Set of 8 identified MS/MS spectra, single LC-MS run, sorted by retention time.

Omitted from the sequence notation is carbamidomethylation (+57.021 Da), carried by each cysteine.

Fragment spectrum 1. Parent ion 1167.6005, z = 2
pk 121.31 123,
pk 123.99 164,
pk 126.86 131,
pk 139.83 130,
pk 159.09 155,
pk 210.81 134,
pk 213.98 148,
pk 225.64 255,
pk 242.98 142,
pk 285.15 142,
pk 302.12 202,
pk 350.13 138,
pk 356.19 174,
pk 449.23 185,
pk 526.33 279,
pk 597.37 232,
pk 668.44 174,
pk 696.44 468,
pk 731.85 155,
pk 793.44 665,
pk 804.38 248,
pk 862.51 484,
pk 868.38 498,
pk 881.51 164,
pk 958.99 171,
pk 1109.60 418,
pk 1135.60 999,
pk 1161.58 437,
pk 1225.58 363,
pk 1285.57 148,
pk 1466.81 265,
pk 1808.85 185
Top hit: KIGQVAVGGAGGNPFLGQSM(ox)SSQK (prob. 0.90)
Theoretical neutral mass: 2333.1798 Da
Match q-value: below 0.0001
Peak annotations: y4 at 449.23, y8 at 868.38, y11 at 1225.58, y19 at 1808.85, b5 at 526.33, b6 at 597.37, b7 at 696.44, b10 at 881.51, b13 at 1109.60, b16 at 1466.81, y8-CH4SO at 804.38, y11-CH4SO at 1161.58, a7 at 668.44, parent-CH4SO^2 at 1135.60, internal-GQV at 285.15, internal-GQVA at 356.19

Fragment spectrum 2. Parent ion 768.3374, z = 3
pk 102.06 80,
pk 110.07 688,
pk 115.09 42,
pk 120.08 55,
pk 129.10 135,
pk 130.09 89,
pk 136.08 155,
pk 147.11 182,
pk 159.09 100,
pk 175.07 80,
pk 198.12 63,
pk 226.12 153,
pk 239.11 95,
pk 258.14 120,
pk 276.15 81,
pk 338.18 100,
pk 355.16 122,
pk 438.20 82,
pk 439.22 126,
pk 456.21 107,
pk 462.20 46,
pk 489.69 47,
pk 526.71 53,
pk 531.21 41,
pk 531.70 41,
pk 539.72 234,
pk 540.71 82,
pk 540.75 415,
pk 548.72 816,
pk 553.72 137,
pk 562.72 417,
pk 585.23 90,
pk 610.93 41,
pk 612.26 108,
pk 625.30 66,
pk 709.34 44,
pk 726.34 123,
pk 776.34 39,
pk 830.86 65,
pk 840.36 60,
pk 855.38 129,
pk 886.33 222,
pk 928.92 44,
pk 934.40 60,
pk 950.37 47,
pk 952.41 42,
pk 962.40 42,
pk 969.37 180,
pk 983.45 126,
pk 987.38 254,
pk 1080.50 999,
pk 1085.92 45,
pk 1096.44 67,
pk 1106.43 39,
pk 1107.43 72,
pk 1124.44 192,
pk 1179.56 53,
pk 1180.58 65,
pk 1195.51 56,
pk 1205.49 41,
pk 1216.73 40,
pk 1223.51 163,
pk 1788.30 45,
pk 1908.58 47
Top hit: SSSGEHWDTHVPQETWYEK (prob. 0.99)
Theoretical neutral mass: 2301.9927 Da
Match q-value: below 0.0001
Peak annotations: y1 at 147.11, y2 at 276.15, y3 at 439.22, y4 at 625.30, y5 at 726.34, y6 at 855.38, y7 at 983.45, y8 at 1080.50, y8^2 at 540.75, y9 at 1179.56, y11^2 at 709.34, b2 at 175.07, b6 at 585.23, b8 at 886.33, b9 at 987.38, b10 at 1124.44, b10^2 at 562.72, b11 at 1223.51, b11^2 at 612.26, y1-H2O at 129.10, y1-NH3 at 130.09, y2-H2O at 258.14, y5-NH3^2 at 355.16, b9-H2O at 969.37, b10-H2O at 1106.43, b10-H2O^2 at 553.72, b11-H2O at 1205.49, b15-H2O^2 at 830.86, a10 at 1096.44, a11 at 1195.51, internal-PQ-CO at 198.12, internal-PQ at 226.12, internal-TH at 239.11, internal-THV at 338.18, internal-PQET at 456.21, imm(E) at 102.06, imm(H) at 110.07, imm(Y) at 136.08, imm(W) at 159.09, y9+i at 1180.58

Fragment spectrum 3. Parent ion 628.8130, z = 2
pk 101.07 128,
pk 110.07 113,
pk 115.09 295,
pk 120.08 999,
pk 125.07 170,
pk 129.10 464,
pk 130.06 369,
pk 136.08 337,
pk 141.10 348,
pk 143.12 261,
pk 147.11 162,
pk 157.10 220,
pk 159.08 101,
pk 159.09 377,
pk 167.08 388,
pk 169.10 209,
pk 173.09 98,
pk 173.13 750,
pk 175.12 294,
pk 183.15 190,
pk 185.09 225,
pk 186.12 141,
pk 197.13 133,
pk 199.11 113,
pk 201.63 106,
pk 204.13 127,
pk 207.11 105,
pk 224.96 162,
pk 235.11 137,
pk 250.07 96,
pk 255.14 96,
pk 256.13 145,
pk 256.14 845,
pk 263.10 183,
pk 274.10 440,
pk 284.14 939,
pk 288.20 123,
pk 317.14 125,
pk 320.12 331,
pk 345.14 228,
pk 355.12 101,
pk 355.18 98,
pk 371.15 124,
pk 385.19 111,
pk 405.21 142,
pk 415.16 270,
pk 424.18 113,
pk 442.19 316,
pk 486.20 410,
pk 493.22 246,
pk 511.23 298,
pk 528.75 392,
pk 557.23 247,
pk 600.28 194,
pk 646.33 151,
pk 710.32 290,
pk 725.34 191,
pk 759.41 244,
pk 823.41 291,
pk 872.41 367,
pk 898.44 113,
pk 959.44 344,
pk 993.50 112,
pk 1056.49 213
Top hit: SLPSFSESFAGK (prob. 0.99)
Theoretical neutral mass: 1255.6085 Da
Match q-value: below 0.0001
Peak annotations: y1 at 147.11, y2 at 204.13, y7 at 725.34, y8 at 872.41, y9 at 959.44, y10 at 1056.49, y10^2 at 528.75, y1-H2O at 129.10, y2-H2O at 186.12, y4-NH3 at 405.21, a2 at 173.13, imm(F) at 120.08

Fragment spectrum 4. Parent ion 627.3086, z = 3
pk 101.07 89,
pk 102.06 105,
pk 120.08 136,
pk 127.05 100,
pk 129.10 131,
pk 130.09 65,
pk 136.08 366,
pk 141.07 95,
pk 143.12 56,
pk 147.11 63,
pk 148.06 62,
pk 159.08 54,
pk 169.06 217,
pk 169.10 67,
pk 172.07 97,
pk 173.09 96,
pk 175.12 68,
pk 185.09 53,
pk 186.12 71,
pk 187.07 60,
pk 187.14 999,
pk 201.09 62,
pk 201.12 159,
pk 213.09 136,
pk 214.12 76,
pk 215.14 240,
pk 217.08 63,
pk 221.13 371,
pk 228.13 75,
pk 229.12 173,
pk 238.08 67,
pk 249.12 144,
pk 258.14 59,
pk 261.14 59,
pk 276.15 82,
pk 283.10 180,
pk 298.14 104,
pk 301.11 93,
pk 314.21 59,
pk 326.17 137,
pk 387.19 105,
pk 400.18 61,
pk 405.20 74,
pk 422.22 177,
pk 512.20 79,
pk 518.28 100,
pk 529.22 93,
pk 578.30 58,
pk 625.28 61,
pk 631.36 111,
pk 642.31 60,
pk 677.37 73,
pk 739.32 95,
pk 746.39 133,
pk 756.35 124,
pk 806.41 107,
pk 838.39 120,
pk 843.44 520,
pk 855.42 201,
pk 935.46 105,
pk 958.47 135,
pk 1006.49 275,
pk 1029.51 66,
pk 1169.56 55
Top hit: TIVSEYGTADPDLLEEK (prob. 0.99)
Theoretical neutral mass: 1878.9099 Da
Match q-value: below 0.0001
Peak annotations: y1 at 147.11, y2 at 276.15, y3 at 405.20, y4 at 518.28, y5 at 631.36, y6 at 746.39, y7 at 843.44, y7^2 at 422.22, y8 at 958.47, y9 at 1029.51, b2 at 215.14, b3 at 314.21, y1-H2O at 129.10, y1-NH3 at 130.09, y2-H2O at 258.14, y3-H2O at 387.19, y11-H2O at 1169.56, a2 at 187.14, internal-GT-H2O at 141.07, internal-GT at 159.08, internal-TA at 173.09, internal-DP-CO at 185.09, internal-AD at 187.07, internal-DL-CO at 201.12, internal-DP at 213.09, internal-SE at 217.08, internal-DL at 229.12, internal-PDL at 326.17, imm(E) at 102.06, imm(Y) at 136.08

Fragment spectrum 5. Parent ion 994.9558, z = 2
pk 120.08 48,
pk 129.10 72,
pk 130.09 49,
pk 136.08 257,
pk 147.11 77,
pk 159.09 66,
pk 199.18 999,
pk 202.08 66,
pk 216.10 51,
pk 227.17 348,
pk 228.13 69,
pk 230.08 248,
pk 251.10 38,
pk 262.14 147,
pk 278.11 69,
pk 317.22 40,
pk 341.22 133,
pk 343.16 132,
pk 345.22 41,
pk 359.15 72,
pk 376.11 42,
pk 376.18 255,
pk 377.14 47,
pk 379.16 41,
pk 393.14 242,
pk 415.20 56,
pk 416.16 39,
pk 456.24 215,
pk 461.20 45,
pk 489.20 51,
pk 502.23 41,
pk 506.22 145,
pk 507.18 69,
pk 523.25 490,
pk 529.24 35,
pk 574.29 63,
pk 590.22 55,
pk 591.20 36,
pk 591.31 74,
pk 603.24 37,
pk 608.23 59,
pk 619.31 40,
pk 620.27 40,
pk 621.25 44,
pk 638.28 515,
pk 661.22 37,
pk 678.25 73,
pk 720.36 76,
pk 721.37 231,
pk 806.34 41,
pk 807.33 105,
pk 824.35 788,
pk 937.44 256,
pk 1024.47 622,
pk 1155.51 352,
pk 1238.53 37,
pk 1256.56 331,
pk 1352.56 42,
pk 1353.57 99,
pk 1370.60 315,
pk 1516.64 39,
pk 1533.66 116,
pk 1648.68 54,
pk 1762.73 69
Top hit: LINDYNTMSIWDFNDK (prob. 0.99)
Theoretical neutral mass: 1987.8986 Da
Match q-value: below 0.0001
Peak annotations: y1 at 147.11, y2 at 262.14, y3 at 376.18, y4 at 523.25, y5 at 638.28, y6 at 824.35, y7 at 937.44, y8 at 1024.47, y9 at 1155.51, y10 at 1256.56, y11 at 1370.60, y12 at 1533.66, y13 at 1648.68, y14 at 1762.73, b2 at 227.17, b3 at 341.22, b4 at 456.24, b5 at 619.31, y1-H2O at 129.10, y1-NH3 at 130.09, y3-NH3 at 359.15, y4-NH3 at 506.22, y5-H2O at 620.27, y5-NH3 at 621.25, y6-H2O at 806.34, y6-NH3 at 807.33, y11-NH3 at 1353.57, y12-NH3 at 1516.64, a2 at 199.18, a5 at 591.31, internal-ND-CO at 202.08, internal-NT at 216.10, internal-IN at 228.13, internal-ND at 230.08, internal-YN at 278.11, internal-IND at 343.16, internal-DFN at 377.14, internal-YNT at 379.16, internal-NDY at 393.14, internal-IWD at 415.20, internal-SIWD at 502.23, internal-NDYN at 507.18, imm(F) at 120.08, imm(Y) at 136.08, imm(W) at 159.09

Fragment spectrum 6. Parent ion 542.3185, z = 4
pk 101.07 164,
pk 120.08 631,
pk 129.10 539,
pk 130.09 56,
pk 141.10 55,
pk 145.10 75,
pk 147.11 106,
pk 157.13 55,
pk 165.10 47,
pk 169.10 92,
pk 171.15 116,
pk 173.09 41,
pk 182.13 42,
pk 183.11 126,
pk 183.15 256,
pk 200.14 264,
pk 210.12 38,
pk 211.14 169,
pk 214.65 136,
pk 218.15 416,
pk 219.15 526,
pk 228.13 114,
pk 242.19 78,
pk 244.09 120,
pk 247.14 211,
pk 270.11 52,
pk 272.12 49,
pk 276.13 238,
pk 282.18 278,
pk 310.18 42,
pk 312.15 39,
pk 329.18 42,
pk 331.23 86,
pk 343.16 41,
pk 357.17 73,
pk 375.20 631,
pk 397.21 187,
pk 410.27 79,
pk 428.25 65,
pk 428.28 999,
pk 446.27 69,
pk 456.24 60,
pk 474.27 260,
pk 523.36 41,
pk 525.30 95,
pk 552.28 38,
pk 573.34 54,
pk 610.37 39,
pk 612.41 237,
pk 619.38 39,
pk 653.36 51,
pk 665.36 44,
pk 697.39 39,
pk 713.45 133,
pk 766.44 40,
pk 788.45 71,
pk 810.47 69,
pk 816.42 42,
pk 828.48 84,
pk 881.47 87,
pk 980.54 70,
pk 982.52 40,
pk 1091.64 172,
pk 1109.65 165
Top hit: VFQVVGDALKPALDTALPIAK (prob. 0.99)
Theoretical neutral mass: 2165.2460 Da
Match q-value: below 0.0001
Peak annotations: y1 at 147.11, y2 at 218.15, y3 at 331.23, y4 at 428.28, y4^2 at 214.65, y6 at 612.41, y7 at 713.45, y8 at 828.48, y11 at 1109.65, y12^2 at 619.38, b2 at 247.14, b3 at 375.20, b4 at 474.27, b5 at 573.34, b8 at 816.42, y1-H2O at 129.10, y1-NH3 at 130.09, y2-H2O at 200.14, y4-H2O at 410.27, y8-H2O at 810.47, y11-H2O at 1091.64, y12-H2O^2 at 610.37, y16-H2O^2 at 788.45, a2 at 219.15, a4 at 446.27, internal-PA-CO at 141.10, internal-TA-CO at 145.10, internal-PA at 169.10, internal-TA at 173.09, internal-LP-CO at 183.15, internal-LP at 211.14, internal-QV at 228.13, internal-LK at 242.19, internal-GDA at 244.09, internal-VGD at 272.12, internal-FQ at 276.13, internal-PAL at 282.18, internal-VGDA at 343.16, internal-GDAL at 357.17, internal-PALD at 397.21, internal-DALK at 428.25, imm(Q) at 101.07, imm(F) at 120.08

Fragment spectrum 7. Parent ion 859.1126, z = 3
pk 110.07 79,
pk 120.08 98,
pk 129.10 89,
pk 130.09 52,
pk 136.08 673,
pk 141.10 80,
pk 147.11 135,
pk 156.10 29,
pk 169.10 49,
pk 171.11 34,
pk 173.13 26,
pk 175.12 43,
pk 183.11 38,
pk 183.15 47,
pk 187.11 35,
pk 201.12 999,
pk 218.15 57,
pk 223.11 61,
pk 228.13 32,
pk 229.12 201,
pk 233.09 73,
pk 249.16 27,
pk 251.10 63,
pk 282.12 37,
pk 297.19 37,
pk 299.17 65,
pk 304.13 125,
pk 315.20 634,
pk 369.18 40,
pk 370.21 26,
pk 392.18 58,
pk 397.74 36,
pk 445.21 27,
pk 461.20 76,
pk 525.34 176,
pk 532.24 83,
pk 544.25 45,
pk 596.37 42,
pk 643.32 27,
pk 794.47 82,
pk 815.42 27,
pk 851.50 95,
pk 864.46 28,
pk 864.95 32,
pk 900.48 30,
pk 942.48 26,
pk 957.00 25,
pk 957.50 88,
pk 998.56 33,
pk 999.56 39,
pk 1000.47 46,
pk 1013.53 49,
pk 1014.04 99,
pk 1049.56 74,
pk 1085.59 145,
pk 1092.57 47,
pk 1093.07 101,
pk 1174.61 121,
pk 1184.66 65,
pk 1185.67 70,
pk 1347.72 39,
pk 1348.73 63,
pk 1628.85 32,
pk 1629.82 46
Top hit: DIYSALNAVSGHYVSFGPTAPIPAK (prob. 0.99)
Theoretical neutral mass: 2574.3118 Da
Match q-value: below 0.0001
Peak annotations: y1 at 147.11, y2 at 218.15, y3 at 315.20, y5 at 525.34, y6 at 596.37, y8 at 794.47, y8^2 at 397.74, y9 at 851.50, y10 at 998.56, y11 at 1085.59, y12 at 1184.66, y13 at 1347.72, y16 at 1628.85, y17^2 at 864.46, y19^2 at 957.00, y20^2 at 1013.53, y22^2 at 1092.57, b2 at 229.12, b3 at 392.18, y1-H2O at 129.10, y1-NH3 at 130.09, y3-H2O at 297.19, b4-H2O at 461.20, b5-H2O at 532.24, a2 at 201.12, internal-AP-CO at 141.10, internal-AP at 169.10, internal-AV at 171.11, internal-VS at 187.11, internal-YS-CO at 223.11, internal-LN at 228.13, internal-YS-H2O at 233.09, internal-YS at 251.10, internal-SGH at 282.12, internal-ALN at 299.17, internal-ALNA at 370.21, imm(H) at 110.07, imm(F) at 120.08, imm(Y) at 136.08, y17^2+i at 864.95, y10+i at 999.56, y20^2+i at 1014.04, y22^2+i at 1093.07, y12+i at 1185.67, y13+i at 1348.73

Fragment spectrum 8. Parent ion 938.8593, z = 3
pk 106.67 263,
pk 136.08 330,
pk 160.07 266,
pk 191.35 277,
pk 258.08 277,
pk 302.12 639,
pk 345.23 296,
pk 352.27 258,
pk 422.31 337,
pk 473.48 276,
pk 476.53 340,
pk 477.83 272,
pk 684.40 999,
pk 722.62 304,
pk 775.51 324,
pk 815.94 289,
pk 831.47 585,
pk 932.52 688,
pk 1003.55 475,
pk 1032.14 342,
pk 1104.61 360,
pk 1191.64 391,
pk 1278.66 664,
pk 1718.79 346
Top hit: IGNIETLLIGSLAGALSSTATFPLEVAR (prob. 0.90)
Theoretical neutral mass: 2813.5539 Da
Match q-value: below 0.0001
Peak annotations: y3 at 345.23, y6 at 684.40, y7 at 831.47, y8 at 932.52, y9 at 1003.55, y10 at 1104.61, y11 at 1191.64, y12 at 1278.66

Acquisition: The study asks how loss of mitochondrial tRNA and ribosomal protein genes has reshaped the mitochondrial translation machinery, by comparing proteomes of purified mitochondria, purified chloroplasts and total leaf tissue across flowering plants with different mitochondrial gene content. Two biological replicates were taken per species and sample type. This subset holds the Arabidopsis thaliana purified chloroplast replicates. Protein digestion was performed with trypsin. Instrument used: Q Exactive HF. Fragmentation used: HCD.